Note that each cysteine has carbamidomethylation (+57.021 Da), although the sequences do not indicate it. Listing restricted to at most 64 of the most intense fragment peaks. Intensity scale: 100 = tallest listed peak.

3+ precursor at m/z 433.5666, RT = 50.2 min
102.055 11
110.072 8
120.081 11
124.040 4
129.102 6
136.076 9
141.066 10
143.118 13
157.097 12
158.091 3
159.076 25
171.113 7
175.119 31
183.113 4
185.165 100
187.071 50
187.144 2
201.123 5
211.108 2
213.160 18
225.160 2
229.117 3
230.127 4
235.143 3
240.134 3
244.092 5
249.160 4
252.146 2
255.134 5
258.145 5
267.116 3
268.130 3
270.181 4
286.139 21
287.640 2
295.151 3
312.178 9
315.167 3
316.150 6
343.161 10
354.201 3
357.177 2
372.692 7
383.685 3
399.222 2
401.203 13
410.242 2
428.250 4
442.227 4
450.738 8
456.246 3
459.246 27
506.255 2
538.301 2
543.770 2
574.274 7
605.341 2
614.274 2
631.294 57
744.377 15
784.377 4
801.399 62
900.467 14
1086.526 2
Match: LVGEVGLGDFHR, probability 99%
PTMs: none
Elemental formula: C58H91N17O17
Calculated mass: 1297.6779 Da
Precursor mass error: +0.1 ppm
Backbone bonds with an ion: 10 of 11
From protein: Acetyltransferase, GNAT family (MXAN_5306, Q1D1L6)
Residues: 79-90
Organism: Myxococcus xanthus
Measured neutral mass: 1297.678 Da
Residues the ladder does not order: L1-V2
Peaks accounted for: immonium E (102.06) | immonium H (110.07) | immonium F (120.08) | internal-VG-CO (129.10) | internal-GL-CO (143.12) | internal-VG (157.10) | y1-NH3 (158.09) | internal-GE-CO (159.08) | internal-GL (171.11) | y1 (175.12) | a2 (185.17) | internal-GE (187.07) | internal-EV-CO (201.12) | internal-EV-H2O (211.11) | b2 (213.16) | internal-EV (229.12) | y3++ (230.13) | internal-VGE-H2O (268.13) | b3 (270.18) | internal-VGE (286.14) | y4++ (287.64) | y2-NH3 (295.15) | y2 (312.18) | y5++ (316.15) | internal-GEVG (343.16) | y6++ (372.69) | b4 (399.22) | y7++ (401.20) | y8++ (450.74) | y3 (459.25) | y9-H2O++ (506.26) | y10++ (543.77) | y4 (574.27) | y5-NH3 (614.27) | y5 (631.29) | y6 (744.38) | y7-NH3 (784.38) | y7 (801.40) | y8 (900.47) | y10 (1086.53)

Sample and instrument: In terms of species, the sample is from Myxococcus xanthus DK 1622. Recorded for this sample: strain: DK1622 derivative. Proteolysis: trypsin. Acquired on Q Exactive.